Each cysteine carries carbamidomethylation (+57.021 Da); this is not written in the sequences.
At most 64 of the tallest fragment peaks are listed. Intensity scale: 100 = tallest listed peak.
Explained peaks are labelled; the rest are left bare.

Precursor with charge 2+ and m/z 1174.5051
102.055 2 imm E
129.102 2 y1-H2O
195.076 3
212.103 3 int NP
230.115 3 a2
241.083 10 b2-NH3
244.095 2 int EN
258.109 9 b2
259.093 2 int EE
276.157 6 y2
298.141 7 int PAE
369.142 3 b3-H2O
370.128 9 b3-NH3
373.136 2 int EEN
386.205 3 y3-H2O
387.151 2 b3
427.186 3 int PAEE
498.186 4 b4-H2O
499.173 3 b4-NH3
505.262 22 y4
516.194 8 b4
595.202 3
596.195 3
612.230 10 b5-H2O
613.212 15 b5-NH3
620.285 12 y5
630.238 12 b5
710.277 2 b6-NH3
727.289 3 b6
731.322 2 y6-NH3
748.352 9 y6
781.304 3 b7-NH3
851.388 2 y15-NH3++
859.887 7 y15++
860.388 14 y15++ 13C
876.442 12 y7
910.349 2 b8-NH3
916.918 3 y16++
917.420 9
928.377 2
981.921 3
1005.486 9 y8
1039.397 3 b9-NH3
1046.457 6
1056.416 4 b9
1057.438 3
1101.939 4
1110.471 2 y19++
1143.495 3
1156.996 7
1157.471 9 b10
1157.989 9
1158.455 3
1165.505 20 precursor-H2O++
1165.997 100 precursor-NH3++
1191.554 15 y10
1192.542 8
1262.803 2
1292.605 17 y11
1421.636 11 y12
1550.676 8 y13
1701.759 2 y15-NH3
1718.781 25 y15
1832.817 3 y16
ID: QEEENPAEETGEEKQDTQEK
Probability: 0.99
Calculated monoisotopic mass: 2346.9935 Da; Precursor mass error: +0.9 ppm; Share of listed intensity explained: 87%; Cleavages seen: 16 of 19; Protein: Alpha-endosulfine (ENSA, O43768); Protein positions: 5-24; Precursor neutral mass: 2346.996 Da

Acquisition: Taxonomy: Homo sapiens. Conditions of this sample: strain: MCF7; material: cell line. Peptides were generated by digestion with trypsin. Fragmentation was carried out by HCD.